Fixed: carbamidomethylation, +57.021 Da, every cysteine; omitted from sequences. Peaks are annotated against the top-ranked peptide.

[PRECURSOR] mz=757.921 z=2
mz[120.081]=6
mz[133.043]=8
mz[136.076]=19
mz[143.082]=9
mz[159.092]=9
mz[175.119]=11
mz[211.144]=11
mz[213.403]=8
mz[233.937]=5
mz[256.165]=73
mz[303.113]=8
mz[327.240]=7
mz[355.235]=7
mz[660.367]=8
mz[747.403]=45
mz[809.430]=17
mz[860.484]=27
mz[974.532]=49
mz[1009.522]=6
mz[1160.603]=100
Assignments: y1 +R (175.119), y6 (660.367), y7 +S (747.403), y8 +L (860.484), y9 +N (974.532), y10 +W (1160.603), b2 +AA (143.082), b3 +L (256.165), b4 +V (355.235), a4 (327.240), immonium W (159.092)
First choice: AALVWNLSTAELAR - very likely; alternatively AALVWNISTAELAR - long shot
The I/L forms fit the peaks equally well.
Modifications: none | Theoretical neutral mass: 1513.8253 Da | Explained intensity: 80% | Bonds covered: 8 of 13

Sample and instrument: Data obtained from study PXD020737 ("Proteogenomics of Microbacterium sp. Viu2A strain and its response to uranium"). Organism: Microbacterium sp. Sample details: strain: Viu2A. The digesting enzyme was trypsin. Data acquired on Q Exactive HF.